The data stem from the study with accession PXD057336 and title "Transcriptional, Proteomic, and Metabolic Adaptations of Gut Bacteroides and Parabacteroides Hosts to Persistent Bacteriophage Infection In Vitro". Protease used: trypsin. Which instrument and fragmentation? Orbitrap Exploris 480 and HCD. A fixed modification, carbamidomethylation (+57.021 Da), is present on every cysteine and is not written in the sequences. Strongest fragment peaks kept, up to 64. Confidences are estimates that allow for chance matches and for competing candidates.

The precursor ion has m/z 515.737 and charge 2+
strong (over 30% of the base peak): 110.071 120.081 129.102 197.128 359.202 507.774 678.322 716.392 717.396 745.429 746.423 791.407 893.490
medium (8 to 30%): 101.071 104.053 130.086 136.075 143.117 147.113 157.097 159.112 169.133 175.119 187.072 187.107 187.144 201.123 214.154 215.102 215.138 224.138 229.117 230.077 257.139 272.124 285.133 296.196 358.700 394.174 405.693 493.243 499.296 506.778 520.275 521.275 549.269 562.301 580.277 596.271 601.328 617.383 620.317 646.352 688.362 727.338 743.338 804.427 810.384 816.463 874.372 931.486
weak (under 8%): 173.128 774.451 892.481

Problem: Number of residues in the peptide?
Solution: 10 residues long.

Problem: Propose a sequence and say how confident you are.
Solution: GVM(ox)FSSGAMK
Match confidence: 95%
Competing matches: GVMFSSGAM(ox)K (5%)
The fragments leave the site open.

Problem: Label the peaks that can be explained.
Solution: y1 = 147.11 | y5 = 493.24 | y6 = 580.28 | y7 = 727.34 | y8 = 874.37 | b2 = 157.10 | y1-NH3 = 130.09 | y8-CH4SO = 810.38 | a2 = 129.10 | imm(M) = 104.05 | imm(F) = 120.08

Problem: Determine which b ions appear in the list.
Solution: b2.

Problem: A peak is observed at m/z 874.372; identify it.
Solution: m/z 874.372 is due to y8, that is, the last 8 residues (MFSSGAMK), charge 1+.

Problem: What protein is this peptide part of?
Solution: Carbamoyl-phosphate synthase large chain (carB_2, A0A6N2XFN3, Bacteroides intestinalis), residues 939 to 948 (other genes whose proteins hold it: 2).